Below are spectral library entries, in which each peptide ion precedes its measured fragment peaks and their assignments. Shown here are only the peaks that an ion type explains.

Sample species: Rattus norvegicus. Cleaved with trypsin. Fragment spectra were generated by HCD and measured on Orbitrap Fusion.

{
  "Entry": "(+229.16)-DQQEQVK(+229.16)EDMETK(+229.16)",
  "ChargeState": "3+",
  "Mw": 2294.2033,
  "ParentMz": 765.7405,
  "ions": [
  {"mz": 230.17, "relInt": 999, "assignment": "intact tag"},
  {"mz": 295.18, "relInt": 62, "assignment": "y3-NH3^2"},
  {"mz": 345.20, "relInt": 304, "assignment": "b1"},
  {"mz": 357.18, "relInt": 27, "assignment": "int. EQV"},
  {"mz": 376.28, "relInt": 442, "assignment": "y1"},
  {"mz": 445.26, "relInt": 83, "assignment": "a2"},
  {"mz": 473.26, "relInt": 152, "assignment": "b2"},
  {"mz": 477.32, "relInt": 157, "assignment": "y2"},
  {"mz": 573.32, "relInt": 90, "assignment": "a3"},
  {"mz": 601.31, "relInt": 152, "assignment": "b3"},
  {"mz": 602.33, "relInt": 38, "assignment": "int. K(+229.16)ED"},
  {"mz": 606.37, "relInt": 47, "assignment": "y3"},
  {"mz": 657.88, "relInt": 64, "assignment": "b7^2"},
  {"mz": 669.87, "relInt": 64, "assignment": "y7^2"},
  {"mz": 702.36, "relInt": 74, "assignment": "a4"},
  {"mz": 719.40, "relInt": 45, "assignment": "y8^2"},
  {"mz": 722.40, "relInt": 46, "assignment": "b8^2"},
  {"mz": 730.36, "relInt": 208, "assignment": "b4"},
  {"mz": 737.41, "relInt": 253, "assignment": "y4"},
  {"mz": 779.91, "relInt": 216, "assignment": "b9^2"},
  {"mz": 830.42, "relInt": 76, "assignment": "a5"},
  {"mz": 845.43, "relInt": 35, "assignment": "b10^2"},
  {"mz": 852.43, "relInt": 91, "assignment": "y5"},
  {"mz": 858.42, "relInt": 240, "assignment": "b5"},
  {"mz": 909.95, "relInt": 46, "assignment": "b11^2"},
  {"mz": 929.49, "relInt": 28, "assignment": "a6"},
  {"mz": 957.48, "relInt": 122, "assignment": "b6"},
  {"mz": 976.01, "relInt": 57, "assignment": "y12^2"},
  {"mz": 981.47, "relInt": 93, "assignment": "y6"}
]
}
How sure: very strong, 99%

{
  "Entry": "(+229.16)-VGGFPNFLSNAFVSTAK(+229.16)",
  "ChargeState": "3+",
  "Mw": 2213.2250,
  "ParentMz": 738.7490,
  "ions": [
  {"mz": 120.08, "relInt": 777, "assignment": "immonium F"},
  {"mz": 158.09, "relInt": 38, "assignment": "int. NA-CO"},
  {"mz": 186.09, "relInt": 39, "assignment": "int. NA"},
  {"mz": 202.08, "relInt": 55, "assignment": "int. SN"},
  {"mz": 212.10, "relInt": 252, "assignment": "int. PN"},
  {"mz": 230.17, "relInt": 711, "assignment": "intact tag"},
  {"mz": 273.12, "relInt": 101, "assignment": "int. SNA"},
  {"mz": 301.24, "relInt": 59, "assignment": "a1"},
  {"mz": 329.24, "relInt": 75, "assignment": "b1"},
  {"mz": 359.17, "relInt": 52, "assignment": "int. FPN"},
  {"mz": 376.28, "relInt": 552, "assignment": "y1"},
  {"mz": 386.26, "relInt": 64, "assignment": "b2"},
  {"mz": 443.28, "relInt": 179, "assignment": "b3"},
  {"mz": 447.31, "relInt": 403, "assignment": "y2"},
  {"mz": 531.33, "relInt": 113, "assignment": "y3-NH3"},
  {"mz": 548.36, "relInt": 265, "assignment": "y3"},
  {"mz": 562.36, "relInt": 300, "assignment": "a4"},
  {"mz": 590.35, "relInt": 999, "assignment": "b4"},
  {"mz": 635.39, "relInt": 714, "assignment": "y4"},
  {"mz": 687.41, "relInt": 37, "assignment": "b5"},
  {"mz": 734.46, "relInt": 270, "assignment": "y5"},
  {"mz": 773.45, "relInt": 108, "assignment": "a6"},
  {"mz": 801.45, "relInt": 836, "assignment": "b6"},
  {"mz": 881.53, "relInt": 180, "assignment": "y6"},
  {"mz": 920.52, "relInt": 193, "assignment": "a7"},
  {"mz": 948.51, "relInt": 469, "assignment": "b7"},
  {"mz": 952.56, "relInt": 45, "assignment": "y7"},
  {"mz": 1061.60, "relInt": 104, "assignment": "b8"}
]
}
How sure: very strong, 99%

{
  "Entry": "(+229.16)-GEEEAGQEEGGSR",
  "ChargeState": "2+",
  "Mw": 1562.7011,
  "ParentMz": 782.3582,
  "ions": [
  {"mz": 158.09, "relInt": 228, "assignment": "y1-NH3"},
  {"mz": 175.12, "relInt": 465, "assignment": "y1"},
  {"mz": 186.09, "relInt": 63, "assignment": "int. GQ"},
  {"mz": 230.17, "relInt": 482, "assignment": "intact tag"},
  {"mz": 241.08, "relInt": 145, "assignment": "int. EE-H2O"},
  {"mz": 245.12, "relInt": 160, "assignment": "y2-NH3"},
  {"mz": 257.12, "relInt": 59, "assignment": "int. AGQ"},
  {"mz": 259.09, "relInt": 88, "assignment": "int. EE"},
  {"mz": 259.20, "relInt": 95, "assignment": "a1"},
  {"mz": 262.15, "relInt": 78, "assignment": "y2"},
  {"mz": 287.19, "relInt": 223, "assignment": "b1"},
  {"mz": 302.15, "relInt": 150, "assignment": "y3-NH3"},
  {"mz": 315.13, "relInt": 42, "assignment": "int. GQE"},
  {"mz": 319.17, "relInt": 41, "assignment": "y3"},
  {"mz": 359.17, "relInt": 299, "assignment": "y4-NH3"},
  {"mz": 369.14, "relInt": 71, "assignment": "int. QEE-H2O"},
  {"mz": 376.19, "relInt": 928, "assignment": "y4"},
  {"mz": 386.17, "relInt": 51, "assignment": "int. EAGQ"},
  {"mz": 387.15, "relInt": 62, "assignment": "int. QEE"},
  {"mz": 388.24, "relInt": 295, "assignment": "a2"},
  {"mz": 416.23, "relInt": 426, "assignment": "b2"},
  {"mz": 487.23, "relInt": 107, "assignment": "y5-H2O"},
  {"mz": 488.21, "relInt": 99, "assignment": "y5-NH3"},
  {"mz": 505.24, "relInt": 493, "assignment": "y5"},
  {"mz": 517.28, "relInt": 301, "assignment": "a3"},
  {"mz": 545.28, "relInt": 457, "assignment": "b3"},
  {"mz": 634.28, "relInt": 120, "assignment": "y6"},
  {"mz": 646.32, "relInt": 295, "assignment": "a4"},
  {"mz": 656.31, "relInt": 45, "assignment": "b4-H2O"},
  {"mz": 674.32, "relInt": 999, "assignment": "b4"},
  {"mz": 717.36, "relInt": 119, "assignment": "a5"},
  {"mz": 727.35, "relInt": 75, "assignment": "b5-H2O"},
  {"mz": 745.36, "relInt": 592, "assignment": "b5"},
  {"mz": 773.35, "relInt": 266, "assignment": "p-H2O^2"},
  {"mz": 773.84, "relInt": 42, "assignment": "p-NH3^2"},
  {"mz": 774.38, "relInt": 52, "assignment": "a6"},
  {"mz": 784.37, "relInt": 48, "assignment": "b6-H2O"},
  {"mz": 802.38, "relInt": 423, "assignment": "b6"},
  {"mz": 819.36, "relInt": 221, "assignment": "y8"},
  {"mz": 873.37, "relInt": 60, "assignment": "y9-NH3"},
  {"mz": 890.40, "relInt": 566, "assignment": "y9"},
  {"mz": 902.44, "relInt": 205, "assignment": "a7"},
  {"mz": 930.44, "relInt": 509, "assignment": "b7"},
  {"mz": 1001.43, "relInt": 100, "assignment": "y10-H2O"},
  {"mz": 1019.44, "relInt": 296, "assignment": "y10"},
  {"mz": 1031.48, "relInt": 126, "assignment": "a8"},
  {"mz": 1041.47, "relInt": 48, "assignment": "b8-H2O"},
  {"mz": 1042.45, "relInt": 69, "assignment": "b8-NH3"},
  {"mz": 1059.48, "relInt": 331, "assignment": "b8"},
  {"mz": 1130.47, "relInt": 56, "assignment": "y11-H2O"},
  {"mz": 1148.48, "relInt": 247, "assignment": "y11"},
  {"mz": 1160.52, "relInt": 70, "assignment": "a9"},
  {"mz": 1188.52, "relInt": 148, "assignment": "b9"},
  {"mz": 1245.55, "relInt": 78, "assignment": "b10"},
  {"mz": 1259.51, "relInt": 43, "assignment": "y12-H2O"},
  {"mz": 1277.52, "relInt": 124, "assignment": "y12"},
  {"mz": 1302.56, "relInt": 45, "assignment": "b11"}
]
}
How sure: very strong, 99%